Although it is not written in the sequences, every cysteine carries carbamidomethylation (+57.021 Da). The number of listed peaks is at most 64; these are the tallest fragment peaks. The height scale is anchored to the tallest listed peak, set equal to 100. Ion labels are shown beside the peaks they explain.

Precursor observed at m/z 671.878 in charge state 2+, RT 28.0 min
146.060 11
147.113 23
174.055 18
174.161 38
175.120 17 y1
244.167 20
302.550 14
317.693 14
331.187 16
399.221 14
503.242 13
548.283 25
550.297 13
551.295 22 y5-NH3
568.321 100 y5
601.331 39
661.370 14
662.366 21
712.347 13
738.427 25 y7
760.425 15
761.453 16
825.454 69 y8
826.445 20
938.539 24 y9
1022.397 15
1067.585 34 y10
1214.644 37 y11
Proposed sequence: KFELSGIPPAQR 99%
Calculated mass: 1341.7405 Da | Explained intensity: 47% | Backbone bonds with an ion: 7 of 11 | Observed mass: 1341.741 Da | Peptide ends: one end was not made by the enzyme | Residues the ladder does not order: G6-I7, P8-Q11

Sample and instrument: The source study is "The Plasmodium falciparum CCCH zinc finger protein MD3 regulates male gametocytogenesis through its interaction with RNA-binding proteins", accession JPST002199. The sample: organism: Plasmodium falciparum. The proteins underwent trypsin digestion. Fragmentation mode: HCD.